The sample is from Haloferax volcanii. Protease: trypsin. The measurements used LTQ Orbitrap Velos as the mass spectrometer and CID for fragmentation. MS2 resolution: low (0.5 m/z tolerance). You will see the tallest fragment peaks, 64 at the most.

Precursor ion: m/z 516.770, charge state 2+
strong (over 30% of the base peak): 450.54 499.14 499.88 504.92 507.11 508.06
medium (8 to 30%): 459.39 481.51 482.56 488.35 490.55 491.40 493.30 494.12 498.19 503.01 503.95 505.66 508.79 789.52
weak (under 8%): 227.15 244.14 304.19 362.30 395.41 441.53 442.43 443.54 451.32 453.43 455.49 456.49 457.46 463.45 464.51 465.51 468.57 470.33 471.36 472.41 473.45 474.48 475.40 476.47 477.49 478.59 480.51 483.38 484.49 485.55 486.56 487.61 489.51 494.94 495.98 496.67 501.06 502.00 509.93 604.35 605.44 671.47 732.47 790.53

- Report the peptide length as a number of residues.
  The peptide has 9 residues.

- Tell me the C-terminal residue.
  The residue is lysine (K).

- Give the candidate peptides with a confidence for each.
  DQGKEINTK
Estimated confidence: confident, 99%

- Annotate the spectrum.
  y3	362.30
y5	604.35
y7	789.52
y8++	459.39
b2	244.14
b6	671.47
p-H2O++	508.06
y5 iso1	605.44
y7 iso1	790.53

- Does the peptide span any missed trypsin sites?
  Uncut after K4; total 1.

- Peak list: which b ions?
  b2 and b6.